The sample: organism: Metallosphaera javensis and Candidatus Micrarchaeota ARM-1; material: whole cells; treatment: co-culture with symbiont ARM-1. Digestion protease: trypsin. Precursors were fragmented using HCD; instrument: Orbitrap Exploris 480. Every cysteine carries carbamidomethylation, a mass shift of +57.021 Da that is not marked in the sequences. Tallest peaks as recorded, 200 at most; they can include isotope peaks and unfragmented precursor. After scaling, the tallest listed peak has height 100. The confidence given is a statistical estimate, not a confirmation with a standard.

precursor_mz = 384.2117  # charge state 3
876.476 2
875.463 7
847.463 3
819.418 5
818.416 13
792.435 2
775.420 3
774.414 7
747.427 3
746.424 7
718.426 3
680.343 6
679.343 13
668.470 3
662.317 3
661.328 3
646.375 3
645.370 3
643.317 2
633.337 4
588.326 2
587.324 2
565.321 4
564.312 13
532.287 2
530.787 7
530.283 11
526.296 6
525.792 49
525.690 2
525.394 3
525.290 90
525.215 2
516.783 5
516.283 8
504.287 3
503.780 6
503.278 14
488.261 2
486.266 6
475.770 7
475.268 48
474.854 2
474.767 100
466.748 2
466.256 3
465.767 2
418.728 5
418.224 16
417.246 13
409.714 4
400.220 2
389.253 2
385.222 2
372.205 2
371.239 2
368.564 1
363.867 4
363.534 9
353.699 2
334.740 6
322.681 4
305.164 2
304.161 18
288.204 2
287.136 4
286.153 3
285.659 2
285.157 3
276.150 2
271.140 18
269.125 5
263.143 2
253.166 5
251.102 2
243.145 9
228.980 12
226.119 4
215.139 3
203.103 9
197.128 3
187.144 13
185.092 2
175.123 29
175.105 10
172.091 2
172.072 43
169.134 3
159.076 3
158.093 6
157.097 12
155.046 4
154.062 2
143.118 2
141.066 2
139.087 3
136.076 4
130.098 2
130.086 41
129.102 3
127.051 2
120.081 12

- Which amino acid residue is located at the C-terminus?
  Arginine (R).

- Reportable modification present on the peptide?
  No, none.

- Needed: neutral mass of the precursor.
  It is 1149.613 Da, since (m/z − 1.00728) × 3 gives that value.

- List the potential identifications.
  * TTIRDFLER (99%)

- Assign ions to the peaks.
  - y7(2+), 474.767
- y8(2+), 525.290
- y8(2+) M+1, 525.792
- y7(2+) M+1, 475.268
- y2, 304.161
- y6(2+), 418.224
- y5, 679.343
- y3, 417.246
- int TI-28, 187.144
- y4, 564.312
- y6-17, 818.416
- immonium F, 120.081
- a2, 175.105
- b2, 203.103
- y8-18(2+), 516.283
- y7(2+) M+2, 475.770
- int TIRD, 486.266
- y1-17, 158.093
- y8(2+) M+2, 526.296
- y5 M+1, 680.343
- y6-17 M+1, 819.418
- y6(2+) M+1, 418.728
- y8-18(2+) M+1, 516.783
- y2-17, 287.136
- y6-17(2+), 409.714
- b5-18(2+), 285.157
- y5-18, 661.328
- y7-17(2+), 466.256
- int TI, 215.139
- int TI-18, 197.128
- b7, 847.463
- y5-17, 662.317
- y2-18, 286.153
- b2-18, 185.092
- int IRDF, 532.287
- int IRD, 385.222
- int TIR, 371.239
- y3-17, 400.220
- b5-18(2+) M+1, 285.659
- y2 M+1, 305.164

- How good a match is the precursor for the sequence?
  The m/z should be 384.2120 in theory, so the error is -0.8 ppm.

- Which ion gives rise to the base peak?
  mz=474.767; ion=y7(2+); description=the last 7 residues (IRDFLER), charge 2+

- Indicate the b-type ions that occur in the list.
  b2 and b7.

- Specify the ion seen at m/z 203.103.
  m/z 203.103: b2, the first 2 residues (TT), charge 1+.